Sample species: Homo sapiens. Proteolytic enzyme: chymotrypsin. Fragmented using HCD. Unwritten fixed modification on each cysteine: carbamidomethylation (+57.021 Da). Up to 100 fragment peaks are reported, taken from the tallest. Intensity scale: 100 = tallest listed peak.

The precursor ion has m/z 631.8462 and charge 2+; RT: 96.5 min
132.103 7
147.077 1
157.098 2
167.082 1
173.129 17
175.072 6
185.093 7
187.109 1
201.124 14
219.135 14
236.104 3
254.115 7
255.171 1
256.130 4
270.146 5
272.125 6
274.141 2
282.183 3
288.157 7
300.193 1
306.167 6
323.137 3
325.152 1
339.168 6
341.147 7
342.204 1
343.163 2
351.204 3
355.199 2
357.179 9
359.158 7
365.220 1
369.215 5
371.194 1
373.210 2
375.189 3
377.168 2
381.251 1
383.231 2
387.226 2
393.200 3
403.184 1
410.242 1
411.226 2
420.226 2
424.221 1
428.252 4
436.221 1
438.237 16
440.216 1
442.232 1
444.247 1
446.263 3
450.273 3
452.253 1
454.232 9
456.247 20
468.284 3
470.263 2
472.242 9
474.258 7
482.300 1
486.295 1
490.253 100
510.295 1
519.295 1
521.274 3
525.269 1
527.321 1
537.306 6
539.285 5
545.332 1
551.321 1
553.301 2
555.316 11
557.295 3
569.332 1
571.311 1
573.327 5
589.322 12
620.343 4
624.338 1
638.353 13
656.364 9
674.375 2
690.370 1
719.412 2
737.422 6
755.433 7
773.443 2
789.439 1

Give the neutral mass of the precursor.
Multiplying (m/z − 1.00728) by 2 gives a neutral mass of 1261.678 Da.

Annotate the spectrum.
| m/z | ion |
|---|---|
| 490.253 | y5 |
| 456.247 | b5-H2O |
| 173.129 | a2 |
| 201.124 | b2 |
| 219.135 | y2 |
| 589.322 | y6 |
| 555.316 | b6-H2O |
| 656.364 | b7-H2O |
| 357.179 | b4-H2O |
| 472.242 | y5-H2O |
| 359.158 | int PSSS |
| 254.115 | int PSS-H2O |
| 288.157 | b3 |
| 474.258 | b5 |
| 185.093 | int PS |
| 755.433 | b8-H2O |
| 132.103 | y1 |
| 272.125 | int PSS |
| 306.167 | y3 |
| 175.072 | int SS |
| 270.146 | b3-H2O |
| 573.327 | b6 |
| 256.130 | int SSV-H2O |
| 282.183 | int VVT-H2O |
| 446.263 | a5 |
| 375.189 | b4 |
| 393.200 | y4 |
| 373.210 | int SSVV |
| 387.226 | int LSSV |
| 674.375 | b7 |
| 274.141 | int SSV |
| 157.098 | int PS-CO |
| 773.443 | b8 |
| 300.193 | int VVT |
| 789.439 | y8 |
| 545.332 | a6 |
| 167.082 | int PS-H2O |
| 690.370 | y7 |
| 187.109 | int SV |
| 571.311 | y6-H2O |
| 147.077 | int SS-CO |
| 371.194 | int VPSS |

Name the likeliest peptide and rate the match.
SLSSVVTVPSSSL, 0.99